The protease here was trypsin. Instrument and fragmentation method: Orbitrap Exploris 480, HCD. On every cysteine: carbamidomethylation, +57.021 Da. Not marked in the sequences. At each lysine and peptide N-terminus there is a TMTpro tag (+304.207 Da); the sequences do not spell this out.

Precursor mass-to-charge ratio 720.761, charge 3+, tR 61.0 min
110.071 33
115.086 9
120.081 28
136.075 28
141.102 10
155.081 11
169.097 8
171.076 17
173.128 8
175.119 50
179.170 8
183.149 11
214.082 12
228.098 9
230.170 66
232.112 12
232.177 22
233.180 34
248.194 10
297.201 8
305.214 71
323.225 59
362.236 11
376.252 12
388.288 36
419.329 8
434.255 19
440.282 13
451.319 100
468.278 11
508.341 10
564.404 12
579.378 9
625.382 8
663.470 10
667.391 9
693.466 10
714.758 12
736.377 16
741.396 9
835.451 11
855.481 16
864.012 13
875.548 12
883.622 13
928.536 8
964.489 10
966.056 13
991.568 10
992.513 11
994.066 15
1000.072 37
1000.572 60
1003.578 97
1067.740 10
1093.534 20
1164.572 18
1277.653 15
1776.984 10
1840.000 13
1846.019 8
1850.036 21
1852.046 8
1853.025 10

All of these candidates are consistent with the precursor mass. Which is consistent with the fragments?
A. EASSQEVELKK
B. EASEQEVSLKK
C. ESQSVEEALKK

Choose C, ESQSVEEALKK.

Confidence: almost certain, 99%
Identified fragments: 305.214: cleaved tag, 434.255: b1, 451.319: y1, 714.758: precursor-H2O³⁺, 736.377: b4, 835.451: b5, 855.481: b10²⁺, 864.012: y10²⁺, 883.622: y2, 964.489: b6, 1067.740: y4, 1093.534: b7, 1164.572: b8, 1277.653: b9